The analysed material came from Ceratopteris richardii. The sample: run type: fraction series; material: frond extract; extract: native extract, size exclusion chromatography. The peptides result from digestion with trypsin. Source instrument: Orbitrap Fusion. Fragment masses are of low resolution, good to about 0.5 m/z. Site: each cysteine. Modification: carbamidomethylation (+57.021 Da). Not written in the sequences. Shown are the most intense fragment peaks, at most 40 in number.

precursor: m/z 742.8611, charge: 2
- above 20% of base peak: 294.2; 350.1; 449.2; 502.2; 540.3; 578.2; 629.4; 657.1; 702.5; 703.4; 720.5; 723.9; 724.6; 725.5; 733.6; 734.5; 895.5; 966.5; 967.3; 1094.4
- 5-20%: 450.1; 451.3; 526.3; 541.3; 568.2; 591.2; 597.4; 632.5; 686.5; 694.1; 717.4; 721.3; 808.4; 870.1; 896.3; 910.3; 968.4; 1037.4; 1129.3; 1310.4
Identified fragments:
mz,ion
451.3,y3
502.2,b5-NH3
629.4,y11++
686.5,y12++
694.1,y5
733.6,precursor-H2O++
808.4,y6
895.5,y7
896.3,y7 isotope
966.5,y8
967.3,y8 isotope
1037.4,y9
1094.4,y10
1310.4,b12
Candidate: INYGAASNNEYIR (confidence 0.99)
Modified residues: none | Elemental formula: C64H97N19O22 | Monoisotopic mass: 1483.7056 Da | Intensity explained: 39% | Bonds covered: 10 of 12 | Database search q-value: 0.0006 | From protein: Protein kinase domain-containing protein (KP509_26G069900, A0A8T2RLR7) | Species: Ceratopteris richardii | Order not fixed by the main ion series: N9-E10, Y11-I12